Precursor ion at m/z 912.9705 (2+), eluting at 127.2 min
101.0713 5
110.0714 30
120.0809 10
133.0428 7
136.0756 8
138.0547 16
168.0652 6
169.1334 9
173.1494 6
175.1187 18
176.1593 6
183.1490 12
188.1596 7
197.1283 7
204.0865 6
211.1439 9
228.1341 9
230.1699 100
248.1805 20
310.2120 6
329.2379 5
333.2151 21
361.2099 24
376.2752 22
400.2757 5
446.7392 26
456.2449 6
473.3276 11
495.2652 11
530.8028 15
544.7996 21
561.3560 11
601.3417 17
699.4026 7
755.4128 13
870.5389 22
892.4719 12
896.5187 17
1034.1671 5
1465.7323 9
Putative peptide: [TMT6plex]-MPLFGDQMDNAK[TMT6plex] - 0.45 or [TMT6plex]-VASETEAM[Oxidation]MLGQRR selected as M+1 - 0.05
Another sequence also explains some of the peaks.
Peak annotations for the first candidate: 101.0713 -> imm. Q; 120.0809 -> imm. F; 230.1699 -> whole tag; 333.2151 -> a1; 361.2099 -> b1; 376.2752 -> y1; 561.3560 -> y3

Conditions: The origin of the sample is Mus musculus. Conditions of this sample: material: primary lung fibroblasts; tmt channels: control, hypoosmotic, hyperosmotic, low temperature, high temperature (duplicates) mixed in one run. Proteins were cut into peptides with trypsin. Peptides were fragmented with HCD and the spectra were recorded on Q Exactive.